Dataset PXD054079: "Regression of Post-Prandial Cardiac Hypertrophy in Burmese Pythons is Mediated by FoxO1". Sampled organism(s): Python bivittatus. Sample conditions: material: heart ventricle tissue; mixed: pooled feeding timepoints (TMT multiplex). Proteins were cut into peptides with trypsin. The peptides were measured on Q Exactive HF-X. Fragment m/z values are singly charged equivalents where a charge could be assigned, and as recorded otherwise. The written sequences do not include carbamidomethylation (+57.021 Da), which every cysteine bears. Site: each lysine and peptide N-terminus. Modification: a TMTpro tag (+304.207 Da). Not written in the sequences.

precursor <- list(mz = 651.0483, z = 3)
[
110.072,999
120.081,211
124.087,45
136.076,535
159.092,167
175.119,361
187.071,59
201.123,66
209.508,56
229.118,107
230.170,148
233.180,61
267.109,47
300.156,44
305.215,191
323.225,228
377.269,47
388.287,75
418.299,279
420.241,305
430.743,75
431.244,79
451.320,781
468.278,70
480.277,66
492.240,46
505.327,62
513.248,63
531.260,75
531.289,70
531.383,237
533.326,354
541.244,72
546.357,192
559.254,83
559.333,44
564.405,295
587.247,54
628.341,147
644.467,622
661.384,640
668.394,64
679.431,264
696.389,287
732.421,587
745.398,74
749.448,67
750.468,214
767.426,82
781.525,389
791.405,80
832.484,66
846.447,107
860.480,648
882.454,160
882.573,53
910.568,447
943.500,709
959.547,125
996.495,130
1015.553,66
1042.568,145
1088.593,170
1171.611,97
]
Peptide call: LQDAQVELADIK
Probability: 0.99
Theoretical neutral mass: 1950.1283 Da | Mass error: -2.7 ppm | Share of listed intensity explained: 35% | Cleavages seen: 11 of 11 | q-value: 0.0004 | Source protein: Protein phosphatase 1 regulatory subunit (PPP1R12B, A0A9F5N2M2) | Residues: 953-964 | Precursor neutral mass: 1950.123 Da | Order not fixed by the main ion series: none
Explained peaks: 300.156 is internal-LAD; 305.215 is intact tag; 418.299 is b1; 451.320 is y1; 546.357 is b2; 564.405 is y2; 661.384 is b3; 679.431 is y3; 732.421 is b4; 750.468 is y4; 767.426 is y11++; 832.484 is a5; 860.480 is b5; 959.547 is b6; 1088.593 is b7